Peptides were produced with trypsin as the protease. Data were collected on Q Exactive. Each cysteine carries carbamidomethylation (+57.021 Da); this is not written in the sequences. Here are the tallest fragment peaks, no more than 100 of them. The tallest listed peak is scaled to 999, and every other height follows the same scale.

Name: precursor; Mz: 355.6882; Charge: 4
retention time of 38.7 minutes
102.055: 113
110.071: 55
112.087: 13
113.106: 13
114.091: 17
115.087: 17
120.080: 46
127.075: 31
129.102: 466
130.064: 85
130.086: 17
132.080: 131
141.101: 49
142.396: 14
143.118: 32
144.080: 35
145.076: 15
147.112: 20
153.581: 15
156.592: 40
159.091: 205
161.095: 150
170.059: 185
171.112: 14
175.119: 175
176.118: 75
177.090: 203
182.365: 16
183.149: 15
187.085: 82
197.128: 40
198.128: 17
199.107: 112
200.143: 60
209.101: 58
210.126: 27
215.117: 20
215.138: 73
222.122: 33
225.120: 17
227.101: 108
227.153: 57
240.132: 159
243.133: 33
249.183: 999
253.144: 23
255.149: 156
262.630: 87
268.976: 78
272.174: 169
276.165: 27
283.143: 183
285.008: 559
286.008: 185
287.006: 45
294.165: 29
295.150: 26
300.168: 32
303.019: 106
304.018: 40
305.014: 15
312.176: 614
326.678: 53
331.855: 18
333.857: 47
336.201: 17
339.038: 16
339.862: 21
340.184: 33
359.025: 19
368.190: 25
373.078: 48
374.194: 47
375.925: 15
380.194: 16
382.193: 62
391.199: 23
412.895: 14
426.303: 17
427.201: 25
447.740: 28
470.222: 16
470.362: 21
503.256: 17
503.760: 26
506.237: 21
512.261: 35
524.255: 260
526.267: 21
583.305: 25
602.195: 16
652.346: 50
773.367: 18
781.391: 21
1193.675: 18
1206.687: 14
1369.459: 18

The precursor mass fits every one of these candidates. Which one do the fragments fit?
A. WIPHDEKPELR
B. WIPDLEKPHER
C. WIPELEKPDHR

C, that is, WIPELEKPDHR.

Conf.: near certain, 99%
Fragment assignments: y1 175.119, y2 312.176, y2^2 156.592, y3 427.201, y4 524.255, y4^2 262.630, y5 652.346, y5^2 326.678, y6 781.391, y6^2 391.199, y7^2 447.740, y8^2 512.261, y9^3 374.194, b2 300.168, b4 526.267, y2-18 294.165, y2-17 295.150, y6-18^2 382.193, y8-18^2 503.256, a2 272.174, int. IPE 340.184, int. EKPD 470.222, immonium E 102.055, immonium H 110.071, immonium R-17 112.087, immonium W 159.091